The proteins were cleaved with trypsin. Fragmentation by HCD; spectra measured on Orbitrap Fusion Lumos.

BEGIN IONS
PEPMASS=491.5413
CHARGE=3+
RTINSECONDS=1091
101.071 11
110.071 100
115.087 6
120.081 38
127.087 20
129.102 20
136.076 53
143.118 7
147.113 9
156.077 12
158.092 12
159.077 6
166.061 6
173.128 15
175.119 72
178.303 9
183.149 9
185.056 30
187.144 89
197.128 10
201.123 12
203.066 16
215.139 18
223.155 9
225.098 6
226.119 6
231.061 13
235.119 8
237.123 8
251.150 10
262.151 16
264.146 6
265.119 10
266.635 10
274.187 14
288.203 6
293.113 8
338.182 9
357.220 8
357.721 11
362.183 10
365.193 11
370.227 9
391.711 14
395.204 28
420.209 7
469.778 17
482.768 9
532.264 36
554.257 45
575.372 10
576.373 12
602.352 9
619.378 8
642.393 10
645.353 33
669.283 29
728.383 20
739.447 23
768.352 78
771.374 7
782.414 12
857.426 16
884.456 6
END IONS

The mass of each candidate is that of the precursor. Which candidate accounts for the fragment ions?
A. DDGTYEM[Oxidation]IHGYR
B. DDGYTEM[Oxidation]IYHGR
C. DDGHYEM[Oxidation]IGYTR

Answer A: DDGTYEM[Oxidation]IHGYR.

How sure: very strong
Assigned peaks: 175.119 is y1, 338.182 is y2, 395.204 is y3, 532.264 is y4, 266.635 is y4++, 645.353 is y5, 231.061 is b2, 158.092 is y1-NH3, 728.383 is y6-CH4SO, 857.426 is y7-CH4SO, 203.066 is a2, 110.071 is immonium H, 136.076 is immonium Y